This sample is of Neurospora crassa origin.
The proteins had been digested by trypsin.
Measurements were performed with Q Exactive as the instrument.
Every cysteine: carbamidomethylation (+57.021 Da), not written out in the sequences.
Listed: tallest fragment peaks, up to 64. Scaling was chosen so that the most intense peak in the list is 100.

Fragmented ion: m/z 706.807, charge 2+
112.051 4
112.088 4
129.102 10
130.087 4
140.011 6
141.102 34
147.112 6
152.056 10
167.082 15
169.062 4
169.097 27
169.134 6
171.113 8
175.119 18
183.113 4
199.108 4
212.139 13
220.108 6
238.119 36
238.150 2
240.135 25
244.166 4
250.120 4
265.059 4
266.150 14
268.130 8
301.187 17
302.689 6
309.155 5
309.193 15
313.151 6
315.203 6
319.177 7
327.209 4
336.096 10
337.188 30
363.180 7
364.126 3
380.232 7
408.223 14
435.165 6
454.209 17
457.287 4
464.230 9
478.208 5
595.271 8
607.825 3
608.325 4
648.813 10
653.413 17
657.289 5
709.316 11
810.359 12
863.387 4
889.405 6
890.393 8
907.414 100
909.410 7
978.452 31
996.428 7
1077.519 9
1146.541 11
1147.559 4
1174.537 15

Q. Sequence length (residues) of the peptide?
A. It has 13 residues.

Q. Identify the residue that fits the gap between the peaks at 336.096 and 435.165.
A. The peaks are 99.069 apart, matching valine (V) with residue mass 99.068.

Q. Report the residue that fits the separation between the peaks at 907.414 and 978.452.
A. Difference 71.038, in line with alanine (A) (residue mass 71.037).

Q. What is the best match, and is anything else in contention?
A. APS[Phospho]VAPTNMTGMR
Certainty: 99%

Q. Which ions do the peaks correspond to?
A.
imm. R-NH3 112.088
a2 141.102
b2 169.097
internal VA 171.113
y1 175.119
internal PT 199.108
b3-H3PO4 238.119
internal PS[Phospho] 265.059
internal PTN 313.151
b3 336.096
b4-H3PO4 337.188
y3 363.180
internal PS[Phospho]V 364.126
b5-H3PO4 408.223
b4 435.165
y8^2 454.209
y4 464.230
y5 595.271
y6 709.316
y7 810.359
y8-H2O 889.405
y8-NH3 890.393
y8 907.414
y9 978.452
y10 1077.519
y11-H3PO4 1146.541

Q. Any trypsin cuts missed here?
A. No missed sites.

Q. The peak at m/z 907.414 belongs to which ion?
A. m/z 907.414, ion y8, the last 8 residues (PTNMTGMR), charge 1+.